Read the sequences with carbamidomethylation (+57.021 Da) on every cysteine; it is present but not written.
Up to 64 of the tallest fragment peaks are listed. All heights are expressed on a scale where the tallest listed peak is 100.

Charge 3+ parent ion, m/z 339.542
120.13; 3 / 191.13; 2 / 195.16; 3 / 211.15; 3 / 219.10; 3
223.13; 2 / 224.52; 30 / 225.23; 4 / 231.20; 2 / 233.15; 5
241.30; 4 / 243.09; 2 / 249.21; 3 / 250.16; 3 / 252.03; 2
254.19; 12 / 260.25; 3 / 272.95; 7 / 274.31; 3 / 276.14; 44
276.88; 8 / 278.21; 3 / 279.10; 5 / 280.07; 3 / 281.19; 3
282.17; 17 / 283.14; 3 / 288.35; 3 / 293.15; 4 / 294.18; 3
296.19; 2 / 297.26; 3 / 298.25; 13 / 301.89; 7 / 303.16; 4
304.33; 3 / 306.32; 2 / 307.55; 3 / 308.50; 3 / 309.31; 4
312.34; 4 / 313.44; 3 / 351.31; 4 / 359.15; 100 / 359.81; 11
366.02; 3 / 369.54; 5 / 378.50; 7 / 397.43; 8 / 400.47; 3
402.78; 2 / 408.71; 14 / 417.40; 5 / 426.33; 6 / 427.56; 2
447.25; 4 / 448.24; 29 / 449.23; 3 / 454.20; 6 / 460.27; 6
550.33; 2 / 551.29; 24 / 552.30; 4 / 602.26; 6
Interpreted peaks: 298.25: y2; 454.20: y4; 551.29: y5; 276.14: y5(2+); 359.15: y6(2+); 408.71: y7(2+); 448.24: b4-H2O; 224.52: b4-H2O(2+); 282.17: b5(2+) or b3-H2O; 449.23: b4-H2O+i; 552.30: y5+i
Top hit: EAVR(+10)PGVLR(+10) (near certain)
PTMs: a heavy SILAC label on R4 and a heavy SILAC label on R9; Molecular formula: C31[13C]12H77N7[15N]8O12; Bonds covered: 5 of 8; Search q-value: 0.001; Species: Homo sapiens; Neutral mass: 1015.604 Da; Order not shown by the fragments: E1-A2, G6-V7, L8-R9

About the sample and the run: Source species: Homo sapiens. Sample details: strain: RPE-1; material: cell lysate; extract: GFP nanotrap immunoprecipitation; silac channels: GFP (light), GFP-SNX3 (medium), GFP-SNX12 (heavy). Digested with trypsin. Measured on LTQ Orbitrap Velos (CID). Fragments were measured at unit resolution, so match them within 0.5 m/z.